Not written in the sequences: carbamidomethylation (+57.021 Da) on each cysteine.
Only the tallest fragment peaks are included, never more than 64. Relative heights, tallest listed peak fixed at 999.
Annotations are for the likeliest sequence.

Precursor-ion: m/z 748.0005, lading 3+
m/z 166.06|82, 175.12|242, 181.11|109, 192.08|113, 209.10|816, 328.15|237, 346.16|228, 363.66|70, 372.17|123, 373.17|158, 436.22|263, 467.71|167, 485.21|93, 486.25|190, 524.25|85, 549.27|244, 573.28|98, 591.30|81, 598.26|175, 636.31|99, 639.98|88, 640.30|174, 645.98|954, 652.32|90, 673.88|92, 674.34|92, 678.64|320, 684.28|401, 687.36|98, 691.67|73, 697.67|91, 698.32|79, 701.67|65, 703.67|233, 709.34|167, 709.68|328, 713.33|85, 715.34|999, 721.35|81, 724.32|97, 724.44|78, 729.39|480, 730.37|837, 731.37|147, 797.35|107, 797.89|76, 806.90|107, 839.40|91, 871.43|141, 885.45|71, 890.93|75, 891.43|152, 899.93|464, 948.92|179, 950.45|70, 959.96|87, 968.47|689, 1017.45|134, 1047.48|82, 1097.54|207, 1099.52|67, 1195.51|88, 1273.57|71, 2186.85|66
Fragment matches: {"y1 +R": 175.12, "y8++": 485.21, "y10 +PE": 1195.51, "y10++": 598.26, "y17++": 948.92, "y18++ +H": 1017.45, "y18+++": 678.64, "y19+++ +H": 724.32, "b2 +AH": 209.10, "b3 +H": 346.16, "b8": 797.35, "b9++ +H": 467.71, "b10 +L": 1047.48, "b10++": 524.25, "b12 +PE": 1273.57, "y6-H3PO4": 687.36, "y8-H3PO4": 871.43, "y8-H3PO4++": 436.22, "y10-H3PO4": 1097.54, "y10-H3PO4++": 549.27, "y12-H3PO4++": 674.34, "y15-H3PO4++": 806.90, "y17-H3PO4++": 899.93, "y18-H3PO4++": 968.47, "b3-H2O": 328.15, "a2": 181.11, "parent-H3PO4+++": 715.34}
First choice: AHHGEAGHHLPEPSS(+79.97)RETGR
Probability: 0.35
Competing matches: AHHGEAGHHLPEPSSRET(+79.97)GR, probability 0.30; AHHGEAGHHLPEPS(+79.97)SRETGR, probability 0.25
Protein: Stanniocalcin-2 (STC2, O76061)

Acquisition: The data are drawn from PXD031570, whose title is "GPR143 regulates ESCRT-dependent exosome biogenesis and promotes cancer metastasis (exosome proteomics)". organism=Homo sapiens. Recorded for this sample: strain: MCF7; material: exosomes. Measurements were performed with Q Exactive as the instrument.